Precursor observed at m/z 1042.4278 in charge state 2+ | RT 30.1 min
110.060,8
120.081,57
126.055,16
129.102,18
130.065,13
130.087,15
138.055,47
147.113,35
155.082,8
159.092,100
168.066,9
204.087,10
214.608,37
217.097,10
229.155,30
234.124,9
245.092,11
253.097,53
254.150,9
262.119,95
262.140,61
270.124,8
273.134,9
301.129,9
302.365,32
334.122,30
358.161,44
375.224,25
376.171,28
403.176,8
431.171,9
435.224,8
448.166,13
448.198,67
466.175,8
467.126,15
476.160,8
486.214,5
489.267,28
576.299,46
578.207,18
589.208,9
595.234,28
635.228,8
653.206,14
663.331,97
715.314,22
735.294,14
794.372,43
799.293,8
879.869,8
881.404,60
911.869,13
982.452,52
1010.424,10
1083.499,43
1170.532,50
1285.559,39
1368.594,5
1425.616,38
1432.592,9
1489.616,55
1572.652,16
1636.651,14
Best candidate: FNWM[Oxidation]GM[Oxidation]DSTTSMSSNLDK
Probability: 99%
Could also be: none
Mods: oxidation on M4 and oxidation on M6 | Formula: C85H130N22O33S3 | Theoretical neutral mass: 2082.8333 Da | Error: +3.7 ppm | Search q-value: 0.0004 | Precursor neutral mass: 2082.841 Da | Order taken from the database: F1-N2
Identified fragments: F immonium 120.081; y1-H2O 129.102; y1-NH3 130.087; y1 147.113; W immonium 159.092; a2 234.124; b2-NH3 245.092; b2 262.119; y2 262.140; internal NW-CO 273.134; internal NW 301.129; internal WM[Oxidation] 334.122; y3 375.224; b3-NH3 431.171; internal NWM[Oxidation] 448.166; b3 448.198; internal M[Oxidation]GM[Oxidation]D 467.126; y4 489.267; y5 576.299; b4-NH3 578.207; b4 595.234; b5-NH3 635.228; y6 663.331; b6-CH4SO 735.294; y7 794.372; b6 799.293; y16-CH4SO²⁺ 879.869; y8 881.404; y16²⁺ 911.869; y9 982.452; prec-CH4SO²⁺ 1010.424; y10 1083.499; y11 1170.532; y12 1285.559; y13-CH4SO 1368.594; y14-CH4SO 1425.616; y13 1432.592; y14 1489.616; y15-CH4SO 1572.652; y15 1636.651

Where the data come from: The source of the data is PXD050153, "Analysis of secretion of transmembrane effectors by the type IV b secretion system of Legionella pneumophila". Origin (species): Legionella pneumophila. Digestion was done with trypsin. Instrument: Q Exactive (fragmentation by HCD).